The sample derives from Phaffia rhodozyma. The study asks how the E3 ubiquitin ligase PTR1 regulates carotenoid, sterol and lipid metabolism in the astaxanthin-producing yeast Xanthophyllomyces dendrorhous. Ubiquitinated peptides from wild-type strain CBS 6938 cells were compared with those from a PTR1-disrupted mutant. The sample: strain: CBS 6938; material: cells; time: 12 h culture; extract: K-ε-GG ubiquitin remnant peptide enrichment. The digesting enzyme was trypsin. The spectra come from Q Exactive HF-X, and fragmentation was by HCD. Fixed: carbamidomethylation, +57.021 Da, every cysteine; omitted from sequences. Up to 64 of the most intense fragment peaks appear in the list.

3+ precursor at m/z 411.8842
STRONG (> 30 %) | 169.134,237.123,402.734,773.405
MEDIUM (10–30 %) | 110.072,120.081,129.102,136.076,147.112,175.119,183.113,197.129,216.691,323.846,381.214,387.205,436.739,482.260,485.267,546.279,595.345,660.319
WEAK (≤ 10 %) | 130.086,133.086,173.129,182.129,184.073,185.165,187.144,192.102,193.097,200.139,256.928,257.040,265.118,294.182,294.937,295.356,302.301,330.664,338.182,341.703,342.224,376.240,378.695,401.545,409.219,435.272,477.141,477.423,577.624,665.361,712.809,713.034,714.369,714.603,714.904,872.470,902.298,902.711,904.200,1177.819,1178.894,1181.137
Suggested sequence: TYPVINHAYR
Conf.: 0.99
Mods: none; Chemical formula: C57H84N16O15; Monoisotopic mass: 1232.6302 Da; Backbone bonds with an ion: 8 of 9; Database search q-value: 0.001; Source protein: 6-phosphogluconolactonase (A0A0F7SP45); Position in protein: 190-199; Termini: one end was not made by the enzyme; Residues whose order the peaks leave open: T1-Y2
Assigned peaks: 237.123: a2, 169.134: internal-PV-28, 773.405: y6, 485.267: y8^2, 197.129: internal-PV, 136.076: Y immonium, 660.319: y5, 175.119: y1, 323.846: y8^3, 436.739: y7^2, 387.205: y6^2, 110.072: H immonium, 546.279: y4, 409.219: y3, 872.470: y7, 330.664: y5^2, 338.182: y2, 265.118: b2, 378.695: y6-17^2